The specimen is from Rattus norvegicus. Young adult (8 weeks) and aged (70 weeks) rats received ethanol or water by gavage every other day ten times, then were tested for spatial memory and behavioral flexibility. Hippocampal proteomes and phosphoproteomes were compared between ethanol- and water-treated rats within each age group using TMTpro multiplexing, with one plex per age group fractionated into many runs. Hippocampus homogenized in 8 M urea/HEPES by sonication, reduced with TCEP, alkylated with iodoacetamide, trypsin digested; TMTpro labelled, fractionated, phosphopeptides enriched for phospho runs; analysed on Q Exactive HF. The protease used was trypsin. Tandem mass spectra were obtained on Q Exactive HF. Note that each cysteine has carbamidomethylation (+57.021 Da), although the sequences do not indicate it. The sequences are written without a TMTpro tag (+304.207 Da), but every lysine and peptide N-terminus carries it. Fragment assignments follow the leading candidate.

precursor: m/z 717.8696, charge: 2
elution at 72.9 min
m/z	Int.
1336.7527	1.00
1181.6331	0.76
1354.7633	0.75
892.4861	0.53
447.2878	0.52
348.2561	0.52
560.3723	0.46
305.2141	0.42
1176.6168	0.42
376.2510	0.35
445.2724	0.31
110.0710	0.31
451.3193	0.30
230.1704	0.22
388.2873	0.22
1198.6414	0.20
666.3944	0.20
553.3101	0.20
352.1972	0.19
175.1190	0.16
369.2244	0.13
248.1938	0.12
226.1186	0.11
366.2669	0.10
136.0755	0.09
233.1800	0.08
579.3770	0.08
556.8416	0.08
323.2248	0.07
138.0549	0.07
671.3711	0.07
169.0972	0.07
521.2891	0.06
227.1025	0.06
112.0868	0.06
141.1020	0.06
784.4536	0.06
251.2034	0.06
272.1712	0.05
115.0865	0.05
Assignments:
112.0868 imm(R-NH3)
175.1190 y1
272.1712 y2
305.2141 cleaved tag
348.2561 a1
352.1972 y3-NH3
369.2244 y3
376.2510 b1
445.2724 b2-H3PO4
553.3101 y5
666.3944 y6
671.3711 b4-H3PO4
784.4536 b5-H3PO4
892.4861 y8
Peptide call: AS(+79.97)PELPSPPR (prob. 99%)
Mods: phosphorylation on S2; Chemical formula: C54[13C]7H101N14[15N]2O21P; Explained intensity: 34%; Backbone bonds with an ion: 7 of 9; From protein: Oxysterol-binding protein (Osbp2, D3ZHG4); Location: 112-121; Organism: Rattus norvegicus; Neutral mass: 1433.725 Da; Order not fixed by the main ion series: P3-E4, P6-S7